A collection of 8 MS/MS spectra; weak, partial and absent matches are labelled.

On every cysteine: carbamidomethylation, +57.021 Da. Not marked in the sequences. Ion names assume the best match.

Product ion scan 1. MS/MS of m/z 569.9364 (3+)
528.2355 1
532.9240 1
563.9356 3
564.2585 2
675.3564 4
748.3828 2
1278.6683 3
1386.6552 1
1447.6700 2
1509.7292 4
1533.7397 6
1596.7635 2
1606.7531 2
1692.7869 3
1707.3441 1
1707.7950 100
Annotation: prec at 1707.80, y12 at 1533.74, prec-H2O^3 at 563.94, prec-NH3^3 at 564.26, y11 at 1386.66, y4 at 528.24
Hits:
1. SSFSHYSGLK[hydroxyisobutyryl]HEDK (0.30)

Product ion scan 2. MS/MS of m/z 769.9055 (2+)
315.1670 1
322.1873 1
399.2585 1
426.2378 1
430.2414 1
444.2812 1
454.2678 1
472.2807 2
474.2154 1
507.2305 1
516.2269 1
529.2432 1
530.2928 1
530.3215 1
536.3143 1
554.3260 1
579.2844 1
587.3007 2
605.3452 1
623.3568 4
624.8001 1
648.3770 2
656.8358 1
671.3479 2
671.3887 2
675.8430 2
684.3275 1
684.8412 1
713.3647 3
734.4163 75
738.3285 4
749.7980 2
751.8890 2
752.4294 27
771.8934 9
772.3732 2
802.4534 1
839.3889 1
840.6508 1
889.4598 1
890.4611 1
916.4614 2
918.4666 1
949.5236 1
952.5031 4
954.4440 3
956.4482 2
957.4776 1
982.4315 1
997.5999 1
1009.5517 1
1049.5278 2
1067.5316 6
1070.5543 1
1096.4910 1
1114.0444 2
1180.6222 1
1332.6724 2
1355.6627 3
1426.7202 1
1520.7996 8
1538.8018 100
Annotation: prec at 1538.80, y8 at 1067.53, y7 at 952.50, y4 at 623.36, y12^2 at 713.36, b6 at 587.30, b9 at 916.46, b5 at 472.28, y11-H2O^2 at 675.84, y8-H2O at 1049.53, y9 at 1180.62, y11^2 at 684.84, b5-H2O at 454.27, b7-H2O at 684.33, a5 at 444.28, y3 at 536.31, y4-H2O at 605.35, y2 at 322.19
Hits:
1. IGSTIDDTISK[hydroxyisobutyryl]FR (0.40)

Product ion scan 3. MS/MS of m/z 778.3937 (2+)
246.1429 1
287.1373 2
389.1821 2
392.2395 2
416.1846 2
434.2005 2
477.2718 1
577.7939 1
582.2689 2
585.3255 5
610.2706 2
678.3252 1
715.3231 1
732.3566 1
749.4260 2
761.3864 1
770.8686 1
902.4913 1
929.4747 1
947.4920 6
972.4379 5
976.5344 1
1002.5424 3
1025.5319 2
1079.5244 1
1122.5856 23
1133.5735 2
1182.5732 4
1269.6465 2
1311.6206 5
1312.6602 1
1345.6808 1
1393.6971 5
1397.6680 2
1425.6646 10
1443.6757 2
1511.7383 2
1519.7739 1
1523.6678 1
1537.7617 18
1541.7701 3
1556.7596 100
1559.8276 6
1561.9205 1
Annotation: no ion series assigned
Hits: no reliable match

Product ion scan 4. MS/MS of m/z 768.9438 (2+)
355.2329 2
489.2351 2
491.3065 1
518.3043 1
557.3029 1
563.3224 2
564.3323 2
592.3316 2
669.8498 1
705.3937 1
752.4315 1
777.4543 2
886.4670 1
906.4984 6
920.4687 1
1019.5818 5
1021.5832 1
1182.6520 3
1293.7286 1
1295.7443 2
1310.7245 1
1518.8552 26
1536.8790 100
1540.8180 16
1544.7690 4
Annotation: prec at 1536.88, y6 at 906.50, y7 at 1019.58, y8 at 1182.65, y5 at 777.45, y9 at 1295.74, b3 at 355.23, y4 at 563.32, b9 at 1293.73, b4 at 518.30
Hits:
1. QLLYLEK[hydroxyisobutyryl]YRPK (0.40)

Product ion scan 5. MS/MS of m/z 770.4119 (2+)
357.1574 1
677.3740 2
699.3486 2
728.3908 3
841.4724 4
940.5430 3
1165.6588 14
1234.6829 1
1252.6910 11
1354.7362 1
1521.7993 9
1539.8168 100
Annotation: prec at 1539.82, y9 at 1165.66, y10 at 1252.69, y6 at 841.47, y5 at 728.39, y7 at 940.54, y11^2 at 677.37, b6 at 699.35, y10-H2O at 1234.68, b3-H2O at 357.16
Hits:
1. WTSPQVIK[hydroxyisobutyryl]ETHK (0.90)

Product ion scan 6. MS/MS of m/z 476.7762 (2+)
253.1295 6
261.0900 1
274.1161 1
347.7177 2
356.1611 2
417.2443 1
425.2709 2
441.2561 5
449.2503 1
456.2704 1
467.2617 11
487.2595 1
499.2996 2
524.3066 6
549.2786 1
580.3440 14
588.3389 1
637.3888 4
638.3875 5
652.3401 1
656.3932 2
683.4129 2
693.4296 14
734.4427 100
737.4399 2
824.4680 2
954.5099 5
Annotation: y5 at 734.44, y3 at 524.31, y6^2 at 441.26, y4 at 637.39, PIK[hydroxyisobutyryl]Y internal at 588.34
Hits:
1. AFPIK[hydroxyisobutyryl]YK (0.60)
2. AFPIKYK[hydroxyisobutyryl] (0.25)
These differ only in where the modification sits.

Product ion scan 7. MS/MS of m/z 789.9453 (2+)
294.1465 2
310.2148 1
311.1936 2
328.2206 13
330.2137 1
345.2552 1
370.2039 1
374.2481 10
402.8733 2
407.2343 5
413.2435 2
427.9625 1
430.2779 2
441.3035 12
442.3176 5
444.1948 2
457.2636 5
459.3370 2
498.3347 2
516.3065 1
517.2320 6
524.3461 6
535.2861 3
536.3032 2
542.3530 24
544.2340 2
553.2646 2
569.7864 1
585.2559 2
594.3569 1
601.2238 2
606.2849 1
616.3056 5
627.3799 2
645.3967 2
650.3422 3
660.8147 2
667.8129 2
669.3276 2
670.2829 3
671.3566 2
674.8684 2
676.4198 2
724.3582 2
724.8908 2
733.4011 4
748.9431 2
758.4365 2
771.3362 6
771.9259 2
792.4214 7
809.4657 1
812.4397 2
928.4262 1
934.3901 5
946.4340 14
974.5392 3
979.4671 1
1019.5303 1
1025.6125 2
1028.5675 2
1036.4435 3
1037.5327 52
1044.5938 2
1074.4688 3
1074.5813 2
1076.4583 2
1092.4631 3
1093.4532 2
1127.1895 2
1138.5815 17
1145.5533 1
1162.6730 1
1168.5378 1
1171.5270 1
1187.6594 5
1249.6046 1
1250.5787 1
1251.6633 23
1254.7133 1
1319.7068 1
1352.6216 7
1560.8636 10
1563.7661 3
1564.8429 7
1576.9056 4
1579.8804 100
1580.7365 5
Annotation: y8 at 1037.53, b4 at 542.35, y10 at 1251.66, y9 at 1138.58, b2 at 328.22, b3 at 441.30, b4-H2O at 524.35, y10-CH4SO at 1187.66, y3 at 407.23, b7-H2O^2 at 457.26, y11^2 at 733.40, y4 at 535.29, b2-NH3 at 311.19, y9-CH4SO at 1074.58, b8 at 1044.59, y11-NH3^2 at 724.89, y2 at 294.15, y9^2 at 569.79, y8-H2O at 1019.53, b2-H2O at 310.21
Hits:
1. LK[hydroxyisobutyryl]LTPEYLQLM[Oxidation]K (0.90)

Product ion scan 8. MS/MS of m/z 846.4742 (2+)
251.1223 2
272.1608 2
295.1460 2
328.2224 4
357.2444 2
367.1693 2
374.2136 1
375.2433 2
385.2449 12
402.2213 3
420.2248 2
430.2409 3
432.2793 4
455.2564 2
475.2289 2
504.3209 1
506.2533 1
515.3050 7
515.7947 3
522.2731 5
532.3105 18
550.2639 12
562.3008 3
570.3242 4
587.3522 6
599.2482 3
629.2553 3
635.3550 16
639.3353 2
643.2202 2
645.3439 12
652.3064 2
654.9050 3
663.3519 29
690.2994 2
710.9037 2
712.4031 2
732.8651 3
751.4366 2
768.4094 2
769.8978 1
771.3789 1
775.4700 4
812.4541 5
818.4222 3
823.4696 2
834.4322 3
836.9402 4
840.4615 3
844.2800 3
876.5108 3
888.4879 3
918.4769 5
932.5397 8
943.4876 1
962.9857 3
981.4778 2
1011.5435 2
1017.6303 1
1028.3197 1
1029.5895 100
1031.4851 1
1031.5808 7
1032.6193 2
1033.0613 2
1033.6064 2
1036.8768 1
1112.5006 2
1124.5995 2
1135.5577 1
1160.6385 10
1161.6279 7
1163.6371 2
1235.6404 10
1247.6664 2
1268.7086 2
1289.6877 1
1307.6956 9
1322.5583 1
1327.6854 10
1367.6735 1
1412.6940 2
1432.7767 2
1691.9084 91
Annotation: y9 at 1029.59, b6 at 663.35, b5 at 532.31, a6 at 635.36, b6-H2O at 645.34, b4 at 385.24, y10 at 1160.64, y11 at 1307.70, y8 at 932.54, y9^2 at 515.31, b9 at 918.48, LK[hydroxyisobutyryl] internal at 328.22, y3 at 432.28, y12^2 at 710.90, b3 at 272.16, y11-H2O at 1289.69, a5 at 504.32
Hits:
1. TGIIFMPGTTQLK[hydroxyisobutyryl]AK (0.60)
2. TGIIFMPGTTQLKAK[hydroxyisobutyryl] (0.30)
These differ only in where the modification sits.

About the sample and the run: Sampled organism(s): Mus musculus. The proteins had been digested by trypsin. The peptides were measured on timsTOF Pro. Note that fragments of known charge are reported as if singly charged.